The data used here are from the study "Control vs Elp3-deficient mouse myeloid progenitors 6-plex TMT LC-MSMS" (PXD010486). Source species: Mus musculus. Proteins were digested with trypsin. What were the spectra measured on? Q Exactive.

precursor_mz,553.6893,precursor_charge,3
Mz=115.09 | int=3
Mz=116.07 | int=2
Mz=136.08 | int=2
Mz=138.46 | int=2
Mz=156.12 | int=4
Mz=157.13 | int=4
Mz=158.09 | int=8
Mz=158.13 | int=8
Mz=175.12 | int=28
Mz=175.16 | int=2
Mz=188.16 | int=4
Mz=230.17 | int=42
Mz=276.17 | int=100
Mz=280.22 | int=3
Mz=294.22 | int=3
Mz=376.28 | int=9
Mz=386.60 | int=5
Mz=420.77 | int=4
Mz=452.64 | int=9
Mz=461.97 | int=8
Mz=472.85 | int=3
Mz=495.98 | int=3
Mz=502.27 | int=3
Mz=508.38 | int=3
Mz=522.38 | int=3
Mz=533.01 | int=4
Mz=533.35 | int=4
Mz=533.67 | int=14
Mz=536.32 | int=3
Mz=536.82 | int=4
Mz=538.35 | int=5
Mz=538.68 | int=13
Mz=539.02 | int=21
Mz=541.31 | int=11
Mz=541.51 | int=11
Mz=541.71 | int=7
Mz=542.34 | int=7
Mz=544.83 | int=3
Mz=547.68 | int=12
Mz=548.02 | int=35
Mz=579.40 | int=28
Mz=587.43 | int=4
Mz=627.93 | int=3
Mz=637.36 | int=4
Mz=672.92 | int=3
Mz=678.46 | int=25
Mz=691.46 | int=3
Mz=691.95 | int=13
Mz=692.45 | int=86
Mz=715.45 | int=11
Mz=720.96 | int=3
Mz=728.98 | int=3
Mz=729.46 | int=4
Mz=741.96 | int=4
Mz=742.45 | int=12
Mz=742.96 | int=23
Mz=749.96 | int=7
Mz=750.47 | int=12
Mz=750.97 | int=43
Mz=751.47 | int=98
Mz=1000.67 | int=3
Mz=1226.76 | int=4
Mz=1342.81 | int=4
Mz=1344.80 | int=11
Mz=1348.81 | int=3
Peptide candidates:
#1 [TMT6plex]-K[TMT6plex]K[TMT6plex]VNPETR, 0.99
Theoretical neutral mass: 1658.0448 Da; Precursor error: +0.8 ppm; Explained intensity: 43%; Bond coverage: 7 of 7; Protein match: Surfeit locus protein 1 (Surf1, P09925); Location: 191-198; Organism: Mus musculus; Precursor neutral mass: 1658.046 Da; Order taken from the database: none
Interpreted peaks:
m/z 158.09: y1-NH3
m/z 175.12: y1
m/z 230.17: whole tag
m/z 276.17: y2
m/z 294.22: b1++
m/z 472.85: b2++
m/z 502.27: y4
m/z 522.38: b3++
m/z 536.82: y7++
m/z 547.68: precursor-H2O+++
m/z 548.02: precursor-NH3+++
m/z 579.40: b4++
m/z 587.43: b1
m/z 627.93: b5++
m/z 692.45: b6++